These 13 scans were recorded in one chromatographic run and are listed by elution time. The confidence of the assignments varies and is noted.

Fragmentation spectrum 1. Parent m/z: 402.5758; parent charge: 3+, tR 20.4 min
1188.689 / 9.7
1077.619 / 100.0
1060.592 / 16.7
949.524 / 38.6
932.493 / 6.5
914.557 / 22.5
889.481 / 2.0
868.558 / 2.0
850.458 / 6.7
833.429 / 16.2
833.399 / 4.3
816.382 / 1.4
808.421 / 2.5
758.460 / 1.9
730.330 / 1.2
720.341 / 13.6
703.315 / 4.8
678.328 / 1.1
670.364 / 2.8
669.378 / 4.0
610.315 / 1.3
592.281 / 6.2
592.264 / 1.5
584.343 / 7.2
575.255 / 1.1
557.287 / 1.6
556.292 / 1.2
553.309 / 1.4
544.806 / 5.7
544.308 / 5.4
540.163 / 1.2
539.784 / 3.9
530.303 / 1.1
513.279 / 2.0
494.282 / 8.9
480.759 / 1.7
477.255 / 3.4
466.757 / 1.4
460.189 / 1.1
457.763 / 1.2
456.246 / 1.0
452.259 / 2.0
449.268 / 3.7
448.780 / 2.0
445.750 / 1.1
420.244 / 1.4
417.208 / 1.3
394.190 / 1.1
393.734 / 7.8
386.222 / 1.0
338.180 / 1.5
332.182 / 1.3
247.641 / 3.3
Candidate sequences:
1. KKVLQDRRY, probability 0.99
Fragment assignments: y2+ (338.180), y3+ (494.282), y3++ (247.641), y6+ (850.458), y7+ (949.524), y8+ (1077.619), y3-NH3+ (477.255), y4-NH3+ (592.281), y5-NH3+ (720.341), y6-NH3+ (833.429), y7-NH3+ (932.493), y7-NH3++ (466.757), y8-NH3+ (1060.592), y8-H2O++ (530.303), internal-VLQD (456.246), internal-LQDR (513.279), internal-QDRR (556.292)

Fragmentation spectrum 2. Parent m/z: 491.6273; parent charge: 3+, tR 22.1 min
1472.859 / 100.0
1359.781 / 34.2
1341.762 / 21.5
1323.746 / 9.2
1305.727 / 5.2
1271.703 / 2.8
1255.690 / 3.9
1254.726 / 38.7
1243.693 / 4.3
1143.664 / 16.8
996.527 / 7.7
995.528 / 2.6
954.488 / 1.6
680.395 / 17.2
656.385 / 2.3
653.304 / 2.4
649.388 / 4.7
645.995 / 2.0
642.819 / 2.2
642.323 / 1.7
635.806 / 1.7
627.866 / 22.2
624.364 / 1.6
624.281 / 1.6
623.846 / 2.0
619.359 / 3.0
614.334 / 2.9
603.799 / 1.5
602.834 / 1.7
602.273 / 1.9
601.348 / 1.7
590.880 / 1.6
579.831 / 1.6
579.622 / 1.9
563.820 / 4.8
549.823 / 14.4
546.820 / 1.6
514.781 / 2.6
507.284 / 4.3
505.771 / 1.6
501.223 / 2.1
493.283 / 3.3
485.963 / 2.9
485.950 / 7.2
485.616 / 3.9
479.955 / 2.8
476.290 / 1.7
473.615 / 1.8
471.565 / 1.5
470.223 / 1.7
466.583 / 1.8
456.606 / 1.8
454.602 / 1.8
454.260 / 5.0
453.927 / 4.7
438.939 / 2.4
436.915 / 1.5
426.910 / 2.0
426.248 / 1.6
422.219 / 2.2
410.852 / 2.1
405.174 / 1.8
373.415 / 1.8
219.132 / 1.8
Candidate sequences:
1. VKSREREQIKSL, probability 0.75
Fragment assignments: y2+ (219.132), y9++ (579.831), b8++ (507.284), b9++ (563.820), b10+ (1254.726), b10++ (627.866), b11+ (1341.762), y10-H2O++ (614.334), b8-H2O+ (995.528), b8-NH3+ (996.527), b10-NH3++ (619.359), b11-H2O+ (1323.746), parent-H2O+++ (485.616), parent-NH3+++ (485.950), parent+ (1472.859)

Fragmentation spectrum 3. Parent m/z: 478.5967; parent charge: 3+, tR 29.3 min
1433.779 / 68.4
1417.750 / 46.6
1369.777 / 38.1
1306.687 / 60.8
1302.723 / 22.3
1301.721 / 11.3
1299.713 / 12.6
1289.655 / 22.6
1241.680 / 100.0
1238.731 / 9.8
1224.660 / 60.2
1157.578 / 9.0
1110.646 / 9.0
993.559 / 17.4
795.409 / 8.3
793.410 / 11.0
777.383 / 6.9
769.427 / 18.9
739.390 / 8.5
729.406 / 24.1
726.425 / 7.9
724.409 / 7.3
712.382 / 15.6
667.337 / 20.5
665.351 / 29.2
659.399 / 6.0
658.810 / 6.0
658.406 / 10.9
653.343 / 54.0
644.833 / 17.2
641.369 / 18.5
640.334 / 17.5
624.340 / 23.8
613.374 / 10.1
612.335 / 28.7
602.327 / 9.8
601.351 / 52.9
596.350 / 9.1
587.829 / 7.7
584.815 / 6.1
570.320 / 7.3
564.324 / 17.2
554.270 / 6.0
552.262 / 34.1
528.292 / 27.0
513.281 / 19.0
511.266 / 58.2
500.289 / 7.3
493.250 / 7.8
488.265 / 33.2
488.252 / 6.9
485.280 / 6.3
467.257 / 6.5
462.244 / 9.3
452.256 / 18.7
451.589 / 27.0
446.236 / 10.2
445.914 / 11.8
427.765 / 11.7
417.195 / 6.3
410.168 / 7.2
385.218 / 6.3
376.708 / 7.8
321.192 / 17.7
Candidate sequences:
1. KNRELQLM[Oxidation]RVM, probability 0.60
2. KNRELQLMRVM[Oxidation], probability 0.35
Same sequence; the site is what is uncertain.
Fragment assignments (best match): y4+ (552.262), y5+ (665.351), y6+ (793.410), y10++ (653.343), b4+ (528.292), b5+ (641.369), b5++ (321.192), b6+ (769.427), b6++ (385.218), y4-CH4SO+ (488.265), y5-CH4SO+ (601.351), y6-CH4SO+ (729.406), y10-CH4SO+ (1241.680), y10-NH3++ (644.833), b4-NH3+ (511.266), b5-NH3+ (624.340), b6-NH3++ (376.708), b9-NH3++ (584.815), parent+ (1433.779), internal-NREL (513.281)

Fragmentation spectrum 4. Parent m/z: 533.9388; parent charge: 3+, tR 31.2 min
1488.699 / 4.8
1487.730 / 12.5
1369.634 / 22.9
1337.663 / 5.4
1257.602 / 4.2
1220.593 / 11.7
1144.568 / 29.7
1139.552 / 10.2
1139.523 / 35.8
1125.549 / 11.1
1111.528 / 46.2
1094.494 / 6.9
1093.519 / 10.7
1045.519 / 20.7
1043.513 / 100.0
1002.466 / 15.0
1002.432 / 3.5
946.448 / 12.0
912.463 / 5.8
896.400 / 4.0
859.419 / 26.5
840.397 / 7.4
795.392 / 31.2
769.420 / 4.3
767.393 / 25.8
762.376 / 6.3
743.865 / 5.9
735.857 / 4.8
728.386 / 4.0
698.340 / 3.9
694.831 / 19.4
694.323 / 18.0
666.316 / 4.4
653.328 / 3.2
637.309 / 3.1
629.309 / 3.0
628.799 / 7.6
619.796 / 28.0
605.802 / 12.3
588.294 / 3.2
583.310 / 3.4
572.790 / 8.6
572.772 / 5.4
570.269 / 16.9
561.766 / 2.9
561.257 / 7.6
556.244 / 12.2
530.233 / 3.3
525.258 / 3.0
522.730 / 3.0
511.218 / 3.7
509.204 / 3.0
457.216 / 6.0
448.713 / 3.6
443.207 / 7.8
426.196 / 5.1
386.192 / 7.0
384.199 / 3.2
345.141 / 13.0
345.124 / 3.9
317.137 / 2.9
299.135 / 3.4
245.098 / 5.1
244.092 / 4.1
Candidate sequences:
1. LVGGETPSPRYGHVM, probability 0.99
Fragment assignments: y3+ (386.192), y4+ (443.207), y6+ (762.376), y7+ (859.419), y8+ (946.448), y9+ (1043.513), y10+ (1144.568), y10++ (572.790), y11++ (637.309), y13++ (694.323), y14++ (743.865), y11-NH3++ (628.799), y13-H2O+ (1369.634), internal-GGE (244.092), internal-GGET (345.141), y13++ isotope (694.831)

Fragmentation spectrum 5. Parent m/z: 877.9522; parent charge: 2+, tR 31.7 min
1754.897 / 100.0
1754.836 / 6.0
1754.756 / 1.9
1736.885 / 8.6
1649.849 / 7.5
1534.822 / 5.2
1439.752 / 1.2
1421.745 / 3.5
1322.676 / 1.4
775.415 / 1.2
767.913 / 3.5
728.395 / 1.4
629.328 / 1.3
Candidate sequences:
1. ESVGKGAVHDVKDVLDS, probability 0.99
Fragment assignments: y7+ (775.415), y14+ (1439.752), b7+ (629.328), b8+ (728.395), b13+ (1322.676), b14+ (1421.745), b15+ (1534.822), b15++ (767.913), b16+ (1649.849), parent+ (1754.897)

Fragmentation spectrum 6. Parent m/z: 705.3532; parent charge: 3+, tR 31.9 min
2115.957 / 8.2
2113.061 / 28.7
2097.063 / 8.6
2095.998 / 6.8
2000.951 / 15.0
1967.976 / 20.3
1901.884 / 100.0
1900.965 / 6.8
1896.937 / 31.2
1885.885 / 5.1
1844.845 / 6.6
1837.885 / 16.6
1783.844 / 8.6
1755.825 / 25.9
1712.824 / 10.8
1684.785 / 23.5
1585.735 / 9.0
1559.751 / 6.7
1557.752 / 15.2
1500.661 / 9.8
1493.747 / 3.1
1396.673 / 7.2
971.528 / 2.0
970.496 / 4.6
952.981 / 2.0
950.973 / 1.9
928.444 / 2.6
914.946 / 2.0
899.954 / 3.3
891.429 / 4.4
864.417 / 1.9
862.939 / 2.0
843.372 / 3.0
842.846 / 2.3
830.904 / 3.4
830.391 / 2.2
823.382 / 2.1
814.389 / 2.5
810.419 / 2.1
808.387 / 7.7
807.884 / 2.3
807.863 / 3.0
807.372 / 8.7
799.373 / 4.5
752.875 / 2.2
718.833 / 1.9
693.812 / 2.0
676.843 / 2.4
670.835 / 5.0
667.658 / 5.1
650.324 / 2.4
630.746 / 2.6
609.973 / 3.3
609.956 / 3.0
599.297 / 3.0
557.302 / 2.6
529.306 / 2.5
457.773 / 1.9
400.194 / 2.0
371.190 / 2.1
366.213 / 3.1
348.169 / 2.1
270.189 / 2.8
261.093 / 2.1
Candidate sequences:
1. LVGGETPSPRYGHVM[Oxidation]DIAAQ, probability 0.35
Fragment assignments: y14+ (1557.752), y17+ (1844.845), y18+ (1901.884), y19+ (2000.951), y19+++ (667.658), b6+ (557.302), b16+ (1712.824), b18+ (1896.937), b19+ (1967.976), y14-CH4SO+ (1493.747), y18-CH4SO+ (1837.885), b12-NH3++ (599.297)

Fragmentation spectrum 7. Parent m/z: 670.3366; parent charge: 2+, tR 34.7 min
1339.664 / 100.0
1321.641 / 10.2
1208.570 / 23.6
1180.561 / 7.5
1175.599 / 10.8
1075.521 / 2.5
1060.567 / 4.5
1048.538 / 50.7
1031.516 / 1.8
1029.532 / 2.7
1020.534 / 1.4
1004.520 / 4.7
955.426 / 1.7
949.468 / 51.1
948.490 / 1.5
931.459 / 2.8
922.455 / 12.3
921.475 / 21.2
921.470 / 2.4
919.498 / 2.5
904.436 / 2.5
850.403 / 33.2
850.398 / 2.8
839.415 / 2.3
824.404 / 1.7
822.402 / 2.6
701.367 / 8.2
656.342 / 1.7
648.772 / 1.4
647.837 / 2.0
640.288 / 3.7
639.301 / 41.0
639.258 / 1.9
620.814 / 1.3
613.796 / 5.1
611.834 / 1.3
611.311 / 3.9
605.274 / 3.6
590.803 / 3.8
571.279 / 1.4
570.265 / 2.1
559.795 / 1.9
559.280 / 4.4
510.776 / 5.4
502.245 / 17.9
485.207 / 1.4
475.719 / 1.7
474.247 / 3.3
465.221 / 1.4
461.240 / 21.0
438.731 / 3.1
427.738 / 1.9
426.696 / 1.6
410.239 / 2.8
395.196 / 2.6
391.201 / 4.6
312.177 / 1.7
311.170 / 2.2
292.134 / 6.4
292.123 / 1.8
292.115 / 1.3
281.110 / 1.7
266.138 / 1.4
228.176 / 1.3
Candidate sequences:
1. RVMDHPNVVC[Carbamidomethyl]L, probability 0.99
Fragment assignments: y2+ (292.134), y3+ (391.201), y6+ (701.367), b4+ (502.245), b5+ (639.301), b7+ (850.398), b8+ (949.468), b9+ (1048.538), b10+ (1208.570), b8-H2O+ (931.459), b9-NH3+ (1031.516), a4+ (474.247), a5+ (611.311), a7+ (822.402), a8+ (921.475), parent+ (1339.664), internal-PNV (311.170), internal-PNVV (410.239)

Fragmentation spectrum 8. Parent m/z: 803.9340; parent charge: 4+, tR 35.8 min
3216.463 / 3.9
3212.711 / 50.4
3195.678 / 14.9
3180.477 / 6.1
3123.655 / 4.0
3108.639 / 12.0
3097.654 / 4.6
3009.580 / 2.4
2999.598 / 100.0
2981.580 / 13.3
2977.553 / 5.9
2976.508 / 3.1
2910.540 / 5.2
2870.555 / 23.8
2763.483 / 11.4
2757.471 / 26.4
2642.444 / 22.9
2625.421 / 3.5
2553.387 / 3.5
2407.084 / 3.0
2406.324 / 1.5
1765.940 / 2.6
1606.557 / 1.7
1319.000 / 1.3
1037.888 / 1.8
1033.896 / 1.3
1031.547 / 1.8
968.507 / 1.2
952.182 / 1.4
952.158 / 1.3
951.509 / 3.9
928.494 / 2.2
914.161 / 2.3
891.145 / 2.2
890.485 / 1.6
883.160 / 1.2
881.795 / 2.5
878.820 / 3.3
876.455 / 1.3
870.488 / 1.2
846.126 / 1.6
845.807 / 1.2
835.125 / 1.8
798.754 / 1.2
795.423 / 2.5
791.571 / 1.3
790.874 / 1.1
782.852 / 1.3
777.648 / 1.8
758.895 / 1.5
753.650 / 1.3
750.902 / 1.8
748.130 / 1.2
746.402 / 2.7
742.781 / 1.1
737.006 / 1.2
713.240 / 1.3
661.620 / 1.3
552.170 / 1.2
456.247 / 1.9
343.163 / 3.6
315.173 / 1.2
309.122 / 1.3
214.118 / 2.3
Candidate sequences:
1. NVEIDPEIQKVKSREREQIKSLNNQFA, probability 0.60
Fragment assignments: y22+ (2642.444), y23+ (2757.471), y24+ (2870.555), y25+ (2999.598), b2+ (214.118), b3+ (343.163), b4+ (456.247), b15+ (1765.940), b26+ (3123.655), y22-NH3+ (2625.421), y25-H2O+ (2981.580), parent+ (3212.711)

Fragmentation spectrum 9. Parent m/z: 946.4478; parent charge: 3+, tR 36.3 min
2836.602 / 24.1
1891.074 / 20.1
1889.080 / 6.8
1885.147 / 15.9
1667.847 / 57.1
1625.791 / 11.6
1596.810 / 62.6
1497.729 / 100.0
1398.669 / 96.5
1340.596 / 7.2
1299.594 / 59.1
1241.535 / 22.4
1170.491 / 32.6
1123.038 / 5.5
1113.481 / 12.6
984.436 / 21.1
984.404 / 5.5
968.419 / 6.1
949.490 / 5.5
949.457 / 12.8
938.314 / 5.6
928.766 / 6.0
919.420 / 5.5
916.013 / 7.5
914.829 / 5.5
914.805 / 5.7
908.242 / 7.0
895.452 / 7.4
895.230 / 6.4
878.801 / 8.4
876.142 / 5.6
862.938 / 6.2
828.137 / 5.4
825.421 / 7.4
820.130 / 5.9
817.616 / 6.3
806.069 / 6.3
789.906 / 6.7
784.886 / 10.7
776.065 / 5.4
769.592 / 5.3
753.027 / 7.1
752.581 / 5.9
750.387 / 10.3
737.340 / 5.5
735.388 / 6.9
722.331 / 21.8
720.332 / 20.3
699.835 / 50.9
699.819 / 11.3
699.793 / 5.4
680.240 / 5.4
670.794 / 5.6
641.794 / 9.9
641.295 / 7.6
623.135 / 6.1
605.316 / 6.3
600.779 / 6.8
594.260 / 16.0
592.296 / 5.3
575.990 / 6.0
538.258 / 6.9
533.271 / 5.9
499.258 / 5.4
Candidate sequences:
1. VVTAAHC[Carbamidomethyl]GVTTSDVVVAGEFDQGSSSEK, probability 0.90
Fragment assignments: y7+ (722.331), y9+ (984.436), y10+ (1113.481), y11+ (1170.491), y12+ (1241.535), y13+ (1340.596), y13++ (670.794), y14++ (720.332), b9+ (895.452), b13+ (1299.594), b14+ (1398.669), b14++ (699.835), b15+ (1497.729), b16+ (1596.810), b17+ (1667.847), b18++ (862.938), b13-H2O++ (641.295), b16-H2O++ (789.906), b17-H2O++ (825.421), b13-H2O++ isotope (641.794)

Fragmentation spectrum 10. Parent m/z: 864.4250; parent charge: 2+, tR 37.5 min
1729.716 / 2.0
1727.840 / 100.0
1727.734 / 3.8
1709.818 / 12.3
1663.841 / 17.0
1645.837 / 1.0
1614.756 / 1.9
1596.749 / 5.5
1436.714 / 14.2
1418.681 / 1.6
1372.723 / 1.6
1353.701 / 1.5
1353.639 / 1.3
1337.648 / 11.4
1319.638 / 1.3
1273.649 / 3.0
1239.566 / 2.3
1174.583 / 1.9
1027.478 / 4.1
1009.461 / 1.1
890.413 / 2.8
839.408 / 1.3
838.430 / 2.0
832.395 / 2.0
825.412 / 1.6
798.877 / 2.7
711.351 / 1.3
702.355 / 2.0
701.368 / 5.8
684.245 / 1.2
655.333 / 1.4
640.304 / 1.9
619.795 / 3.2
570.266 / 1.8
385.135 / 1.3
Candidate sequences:
1. QLMRVM[Oxidation]DHPNVVC[Carbamidomethyl]L, probability 0.50
2. QLM[Oxidation]RVMDHPNVVC[Carbamidomethyl]L, probability 0.35
Same sequence; the site is what is uncertain.
Fragment assignments (best match): y6+ (701.368), y7+ (838.430), b8+ (1027.478), b10++ (619.795), b11+ (1337.648), b12+ (1436.714), b13+ (1596.749), b13++ (798.877), b8-H2O+ (1009.461), b10-CH4SO+ (1174.583), b11-CH4SO+ (1273.649), b11-H2O+ (1319.638), b12-CH4SO+ (1372.723), parent+ (1727.840)

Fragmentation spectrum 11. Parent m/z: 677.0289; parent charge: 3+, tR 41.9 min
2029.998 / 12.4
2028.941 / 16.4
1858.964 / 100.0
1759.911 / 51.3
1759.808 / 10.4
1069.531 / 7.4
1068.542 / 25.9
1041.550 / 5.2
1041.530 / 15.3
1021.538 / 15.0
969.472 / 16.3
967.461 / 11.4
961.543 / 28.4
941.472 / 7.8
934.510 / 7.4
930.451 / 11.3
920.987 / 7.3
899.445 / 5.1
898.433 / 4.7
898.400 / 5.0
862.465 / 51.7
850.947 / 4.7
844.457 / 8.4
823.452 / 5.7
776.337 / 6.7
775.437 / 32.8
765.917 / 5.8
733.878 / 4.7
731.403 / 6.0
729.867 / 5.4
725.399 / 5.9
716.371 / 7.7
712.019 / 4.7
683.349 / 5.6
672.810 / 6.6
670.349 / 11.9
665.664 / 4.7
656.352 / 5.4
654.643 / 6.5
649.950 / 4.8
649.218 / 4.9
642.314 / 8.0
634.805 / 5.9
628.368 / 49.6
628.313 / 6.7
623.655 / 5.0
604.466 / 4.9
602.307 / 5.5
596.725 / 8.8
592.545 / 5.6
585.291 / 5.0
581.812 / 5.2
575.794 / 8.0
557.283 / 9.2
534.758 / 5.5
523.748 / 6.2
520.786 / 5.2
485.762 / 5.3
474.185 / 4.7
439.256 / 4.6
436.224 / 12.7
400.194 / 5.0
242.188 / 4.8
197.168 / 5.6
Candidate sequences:
1. GIVDNARGEGVVSFGPDIVK, probability 0.90
Fragment assignments: y6+ (628.368), y7+ (775.437), y8+ (862.465), y9+ (961.543), y15++ (765.917), y17+ (1759.911), y18+ (1858.964), b10+ (969.472), b11+ (1068.542), b15++ (729.867), y8-H2O+ (844.457), y18-H2O++ (920.987), b12-NH3++ (575.794), a3+ (242.188), internal-RGEG (400.194)

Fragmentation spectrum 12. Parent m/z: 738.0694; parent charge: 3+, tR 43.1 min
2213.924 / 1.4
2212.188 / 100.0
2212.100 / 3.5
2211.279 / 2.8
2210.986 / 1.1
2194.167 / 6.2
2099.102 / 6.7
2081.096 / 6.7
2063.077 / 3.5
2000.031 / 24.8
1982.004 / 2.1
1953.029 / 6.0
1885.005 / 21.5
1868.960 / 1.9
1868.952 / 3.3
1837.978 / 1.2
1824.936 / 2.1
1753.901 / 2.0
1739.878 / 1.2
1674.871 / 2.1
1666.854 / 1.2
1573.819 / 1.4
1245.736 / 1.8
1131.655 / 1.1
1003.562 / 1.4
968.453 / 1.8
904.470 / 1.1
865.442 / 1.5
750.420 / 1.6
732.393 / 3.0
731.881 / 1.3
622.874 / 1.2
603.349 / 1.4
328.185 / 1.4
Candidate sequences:
1. LVDPLTHQVKICDFGSAKQL, probability 0.99
Fragment assignments: y6+ (603.349), y7+ (750.420), y8+ (865.442), y9+ (968.453), y14+ (1573.819), y15+ (1674.871), y17+ (1885.005), y18+ (2000.031), y19+ (2099.102), b3+ (328.185), b9+ (1003.562), b10+ (1131.655), b11++ (622.874), b15+ (1666.854), b16+ (1753.901), b17+ (1824.936), b18+ (1953.029), b19+ (2081.096), y18-H2O+ (1982.004), b19-H2O+ (2063.077), parent-NH3+++ (732.393), parent+ (2212.188)

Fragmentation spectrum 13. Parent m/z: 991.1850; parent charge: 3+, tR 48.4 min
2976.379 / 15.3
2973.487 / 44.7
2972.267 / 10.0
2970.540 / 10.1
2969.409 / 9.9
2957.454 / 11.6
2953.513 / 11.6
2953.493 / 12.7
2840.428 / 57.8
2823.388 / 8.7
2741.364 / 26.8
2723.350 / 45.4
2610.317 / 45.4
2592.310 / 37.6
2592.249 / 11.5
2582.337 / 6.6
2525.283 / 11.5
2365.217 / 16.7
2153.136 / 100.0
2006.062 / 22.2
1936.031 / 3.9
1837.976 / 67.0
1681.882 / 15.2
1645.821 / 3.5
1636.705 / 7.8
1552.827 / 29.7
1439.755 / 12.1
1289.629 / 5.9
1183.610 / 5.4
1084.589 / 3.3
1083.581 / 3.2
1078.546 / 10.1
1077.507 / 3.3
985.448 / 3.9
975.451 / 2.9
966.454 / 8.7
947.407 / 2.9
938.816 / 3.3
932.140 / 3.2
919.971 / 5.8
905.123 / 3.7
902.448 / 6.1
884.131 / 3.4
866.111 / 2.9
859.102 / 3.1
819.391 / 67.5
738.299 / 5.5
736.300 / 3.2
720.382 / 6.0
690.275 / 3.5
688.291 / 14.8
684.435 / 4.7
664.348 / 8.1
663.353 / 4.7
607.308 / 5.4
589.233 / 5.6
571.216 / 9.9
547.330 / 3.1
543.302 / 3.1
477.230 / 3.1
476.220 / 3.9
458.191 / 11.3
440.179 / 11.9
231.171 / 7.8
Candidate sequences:
1. GGIGRAVTIEEIENIERPAFPDTGSMVL, probability 0.90
Fragment assignments: y2+ (231.171), y6+ (607.308), y8+ (819.391), y9+ (966.454), b11+ (1083.581), b13++ (663.353), b14+ (1439.755), b14++ (720.382), b15+ (1552.827), b16+ (1681.882), b17+ (1837.976), b19+ (2006.062), b20+ (2153.136), b22+ (2365.217), b25+ (2610.317), b26+ (2741.364), b27+ (2840.428), b25-H2O+ (2592.310), b26-H2O+ (2723.350), b27-NH3+ (2823.388), a25+ (2582.337), internal-PDTGS (458.191), internal-PDTGSM (589.233), b11+ isotope (1084.589)

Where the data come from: Origin (species): Arabidopsis thaliana. Digestion of the proteins employed chymotrypsin.